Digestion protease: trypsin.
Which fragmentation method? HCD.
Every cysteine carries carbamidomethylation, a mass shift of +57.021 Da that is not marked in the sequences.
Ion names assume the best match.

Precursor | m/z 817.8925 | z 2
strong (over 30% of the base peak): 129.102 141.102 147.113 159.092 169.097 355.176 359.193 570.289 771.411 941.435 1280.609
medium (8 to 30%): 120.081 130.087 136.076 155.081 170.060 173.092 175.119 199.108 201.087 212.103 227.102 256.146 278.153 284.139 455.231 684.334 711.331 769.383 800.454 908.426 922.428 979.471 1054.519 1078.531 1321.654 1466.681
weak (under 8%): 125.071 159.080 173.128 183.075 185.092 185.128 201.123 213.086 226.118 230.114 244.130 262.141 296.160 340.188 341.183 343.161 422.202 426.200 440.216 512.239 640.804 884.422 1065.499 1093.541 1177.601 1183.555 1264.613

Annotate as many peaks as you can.
159.092 = imm W | 1280.609 = y12 | 169.097 = b2 | 570.289 = y5 | 147.113 = y1 | 129.102 = y1-H2O | 359.193 = y3 | 355.176 = b3 | 141.102 = a2 | 941.435 = y9 | 284.139 = internal PW | 1054.519 = y10 | 227.102 = internal PE | 130.087 = y1-NH3 | 769.383 = y7 | 1466.681 = y13 | 256.146 = internal PW-CO | 199.108 = internal PE-CO | 212.103 = internal PN | 1183.555 = y11 | 226.118 = internal QP | 340.188 = internal PEL | 185.092 = internal PD-CO | 341.183 = y3-H2O | 213.086 = internal PD | 1065.499 = b10 | 244.130 = y2-H2O | 262.141 = y2 | 640.804 = y12^2

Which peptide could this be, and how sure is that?
* APWPELGDAQPNPDK (99%)